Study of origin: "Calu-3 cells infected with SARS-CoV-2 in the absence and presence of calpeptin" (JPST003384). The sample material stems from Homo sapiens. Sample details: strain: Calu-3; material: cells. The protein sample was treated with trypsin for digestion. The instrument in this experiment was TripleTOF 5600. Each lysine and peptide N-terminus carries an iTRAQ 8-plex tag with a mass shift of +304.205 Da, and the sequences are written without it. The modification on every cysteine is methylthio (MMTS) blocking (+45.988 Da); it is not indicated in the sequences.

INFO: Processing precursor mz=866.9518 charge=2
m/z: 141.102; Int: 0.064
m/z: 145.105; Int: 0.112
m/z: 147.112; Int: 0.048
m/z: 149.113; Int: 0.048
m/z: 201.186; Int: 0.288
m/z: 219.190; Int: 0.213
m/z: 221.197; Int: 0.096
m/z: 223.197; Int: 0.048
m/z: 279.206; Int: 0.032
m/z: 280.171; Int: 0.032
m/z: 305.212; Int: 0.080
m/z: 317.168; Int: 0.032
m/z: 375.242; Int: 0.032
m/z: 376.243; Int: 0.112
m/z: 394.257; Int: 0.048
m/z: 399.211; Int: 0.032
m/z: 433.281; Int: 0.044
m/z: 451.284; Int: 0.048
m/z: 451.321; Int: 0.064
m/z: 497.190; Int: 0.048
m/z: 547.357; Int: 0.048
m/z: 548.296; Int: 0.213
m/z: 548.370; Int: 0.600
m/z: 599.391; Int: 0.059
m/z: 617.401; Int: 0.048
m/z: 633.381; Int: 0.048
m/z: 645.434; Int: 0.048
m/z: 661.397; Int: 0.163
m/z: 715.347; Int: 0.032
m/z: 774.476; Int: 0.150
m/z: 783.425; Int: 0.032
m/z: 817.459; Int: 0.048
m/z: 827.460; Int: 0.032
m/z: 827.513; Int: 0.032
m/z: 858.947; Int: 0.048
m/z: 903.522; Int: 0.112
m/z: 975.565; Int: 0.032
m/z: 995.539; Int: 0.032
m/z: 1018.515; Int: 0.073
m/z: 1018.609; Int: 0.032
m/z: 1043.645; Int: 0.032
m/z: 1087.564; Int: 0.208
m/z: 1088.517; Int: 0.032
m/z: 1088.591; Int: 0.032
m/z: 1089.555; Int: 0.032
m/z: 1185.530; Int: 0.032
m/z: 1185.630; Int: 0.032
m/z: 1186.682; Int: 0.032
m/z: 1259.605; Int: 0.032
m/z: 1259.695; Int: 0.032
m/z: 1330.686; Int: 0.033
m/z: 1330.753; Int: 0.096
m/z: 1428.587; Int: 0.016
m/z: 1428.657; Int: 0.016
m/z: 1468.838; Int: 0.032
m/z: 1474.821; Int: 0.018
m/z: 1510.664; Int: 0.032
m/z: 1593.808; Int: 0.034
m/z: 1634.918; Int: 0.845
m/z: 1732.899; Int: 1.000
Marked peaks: 305.212 intact tag, 451.321 y1, 548.296 b3, 548.370 y2, 1185.530 b8, 1185.630 y7, 1732.899 prec
Interpretation: GDADMYDLPK
Reliability: good
Mass error: -4.2 ppm; Explained intensity: 34%; Cleavages seen: 3 of 9; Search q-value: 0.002; Source protein: Emerin (EMD, P50402); Measured neutral mass: 1731.889 Da; Residues the ladder does not order: G1-A3, D4-L8